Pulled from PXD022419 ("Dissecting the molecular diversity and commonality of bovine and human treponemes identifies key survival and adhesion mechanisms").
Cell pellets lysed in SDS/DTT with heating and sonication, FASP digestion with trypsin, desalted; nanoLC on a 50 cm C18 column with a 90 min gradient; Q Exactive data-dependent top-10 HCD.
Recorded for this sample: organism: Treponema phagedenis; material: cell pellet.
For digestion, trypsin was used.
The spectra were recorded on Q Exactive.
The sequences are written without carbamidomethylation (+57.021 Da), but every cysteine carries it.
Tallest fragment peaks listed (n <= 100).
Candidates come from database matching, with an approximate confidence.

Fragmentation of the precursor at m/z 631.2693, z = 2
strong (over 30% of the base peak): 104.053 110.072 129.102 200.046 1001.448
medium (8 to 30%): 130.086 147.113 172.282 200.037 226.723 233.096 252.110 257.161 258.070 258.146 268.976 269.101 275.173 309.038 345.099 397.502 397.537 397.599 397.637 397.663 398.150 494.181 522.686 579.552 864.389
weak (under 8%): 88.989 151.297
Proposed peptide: MEHNTENMQK
Conf.: fairly confident, 90%
Modifications: none; Mass error: +1.1 ppm; Bond coverage: 4 of 9; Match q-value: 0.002; From protein: Galactoside ABC transporter permease (mglC, A0A0B7GQ93); Position in protein: 1-10; Order taken from the database: M1-E2, N4-M8
Identified fragments: 104.053: imm. M; 110.072: imm. H; 129.102: y1-H2O; 130.086: y1-NH3; 147.113: y1; 233.096: a2; 252.110: internal HN; 257.161: y2-H2O; 258.146: y2-NH3; 275.173: y2; 398.150: b3; 864.389: y7; 1001.448: y8